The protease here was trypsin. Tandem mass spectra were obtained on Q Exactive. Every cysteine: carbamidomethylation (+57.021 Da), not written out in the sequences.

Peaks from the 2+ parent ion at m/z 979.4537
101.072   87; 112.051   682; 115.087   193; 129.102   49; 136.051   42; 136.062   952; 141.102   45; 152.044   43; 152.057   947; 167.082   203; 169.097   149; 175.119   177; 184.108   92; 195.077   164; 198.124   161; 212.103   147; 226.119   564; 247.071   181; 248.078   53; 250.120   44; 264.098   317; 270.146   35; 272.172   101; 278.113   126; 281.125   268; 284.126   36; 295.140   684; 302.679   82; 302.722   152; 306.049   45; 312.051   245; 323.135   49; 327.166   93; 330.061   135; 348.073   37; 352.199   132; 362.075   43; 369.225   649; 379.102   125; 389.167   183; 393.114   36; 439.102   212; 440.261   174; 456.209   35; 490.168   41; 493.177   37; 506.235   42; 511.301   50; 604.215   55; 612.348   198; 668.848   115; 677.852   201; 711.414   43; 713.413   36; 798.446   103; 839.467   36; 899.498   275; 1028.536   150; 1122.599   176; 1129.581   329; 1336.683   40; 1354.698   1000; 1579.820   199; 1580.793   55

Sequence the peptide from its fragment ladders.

The 2+ precursor ion, m/z 979.4537, has neutral mass 1956.893 Da.

Here is the y series, read from the C-terminus and starting from water plus a proton (19.018):
y1 175.119: +156.101 = R
y2 272.172: +97.053 = P
y3 369.225: +97.053 = P
y4 440.261: +71.036 = A
y5 511.301: +71.040 = A
y6 612.348: +101.047 = T
y7 711.414: +99.066 = V
y8 798.446: +87.032 = S
y9 899.498: +101.052 = T
y10 1028.536: +129.038 = E
y11 1129.581: +101.045 = T
y13 1354.698: +225.117 = a mass that would fit P + Q
y15 1579.820: +225.122 = a mass that would fit P + Q
Gap between the last y ion and the whole peptide (MH+): 378.08 = a stretch of undetermined residues

Start at 1.007 (a proton) and follow the b series from the N-terminus:
b2 212.103: +211.096 = a mass that would fit N + P
b3 379.102: +166.999 = S(+79.97)
b5 604.215: +225.113 = a mass that would fit P + Q

Sequence with mass gaps: [211.096 Da]S[+79.9663][225.113 Da][225.117 Da]TETSVTAAPPR.

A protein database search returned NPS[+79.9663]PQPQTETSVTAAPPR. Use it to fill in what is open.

The gap of 211.096 is NP, calculated 211.096.
The gap of 225.113 is PQ, calculated 225.111.
The gap of 225.117 is PQ, calculated 225.111.
Calculated mass 1956.894 Da; observed 1956.893 Da.

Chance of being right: 0.99
Labelled peaks: 101.072: imm Q, 141.102: AP-CO internal, 169.097: AP internal, 175.119: y1+, 184.108: a2+, 195.077: b2-NH3+, 198.124: PQ-CO internal, 212.103: b2+, 226.119: PQ internal, 272.172: y2+, 281.125: b3-H3PO4+, 327.166: PQT internal, 352.199: y3-NH3+, 362.075: b3-NH3+, 369.225: y3+, 379.102: b3+, 440.261: y4+, 456.209: PQTE internal, 490.168: PS[+79.9663]PQ internal, 506.235: b5-H3PO4+, 511.301: y5+, 604.215: b5+, 612.348: y6+, 668.848: y13-H2O++, 677.852: y13++, 711.414: y7+, 798.446: y8+, 899.498: y9+, 1028.536: y10+, 1129.581: y11+, 1336.683: y13-H2O+, 1354.698: y13+, 1579.820: y15+